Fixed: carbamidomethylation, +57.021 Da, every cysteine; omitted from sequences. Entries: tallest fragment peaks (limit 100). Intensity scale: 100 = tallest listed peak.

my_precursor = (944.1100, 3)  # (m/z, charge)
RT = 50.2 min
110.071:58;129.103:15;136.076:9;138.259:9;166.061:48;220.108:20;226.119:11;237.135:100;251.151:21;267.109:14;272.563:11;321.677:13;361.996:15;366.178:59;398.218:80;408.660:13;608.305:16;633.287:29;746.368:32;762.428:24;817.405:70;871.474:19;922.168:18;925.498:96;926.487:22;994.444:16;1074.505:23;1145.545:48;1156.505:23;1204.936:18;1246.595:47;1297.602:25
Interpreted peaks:
633.29: y5
746.37: y6 +L
817.41: y7 +A
1074.51: y9 +EQ
1145.55: y10 +A
1246.60: y11 +T
1297.60: y22 2+
237.14: b2 +VH
366.18: b3 +E
608.31: b5 +LE
267.11: internal HE
110.07: immonium H
Suggested sequence: VHELEEM(+15.99)VKDQETTAEQALEEEAR
Estimated confidence: good
Other candidates: none in contention
PTMs: oxidation on M7; Precursor error: +3.8 ppm; Explained intensity: 51%; Cleavages seen: 9 of 23; Order not shown by the fragments: V1-H2, L4-E5, E6-T13, E16-Q17, E20-R24

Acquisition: The specimen is from Homo sapiens. The proteins were cleaved with trypsin. Fragmentation was carried out by HCD.